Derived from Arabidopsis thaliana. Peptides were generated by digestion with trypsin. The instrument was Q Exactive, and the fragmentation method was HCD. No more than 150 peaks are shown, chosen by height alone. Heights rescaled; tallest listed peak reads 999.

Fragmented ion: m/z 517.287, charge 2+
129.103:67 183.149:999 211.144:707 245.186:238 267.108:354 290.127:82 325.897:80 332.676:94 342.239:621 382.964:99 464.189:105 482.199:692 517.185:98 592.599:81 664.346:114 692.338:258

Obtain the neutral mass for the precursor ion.
Taking the proton mass 1.00728 off the m/z and then multiplying by 2 gives 1032.559 Da.

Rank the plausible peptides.
HESQPIPLL [confident, 99%]

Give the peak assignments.
- internal-PI-28, 183.149
- internal-PI, 211.144
- y2, 245.186
- b2, 267.108
- b5^2, 290.127
- y3, 342.239
- b4-18, 464.189
- b4, 482.199
- a6, 664.346
- b6, 692.338

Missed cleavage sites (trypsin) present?
No, none.

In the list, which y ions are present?
y2 and y3.

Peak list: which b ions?
b2, b4, b5 and b6.

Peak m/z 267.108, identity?
The peak at m/z 267.108 is b2: the first 2 residues (HE), charge 1+.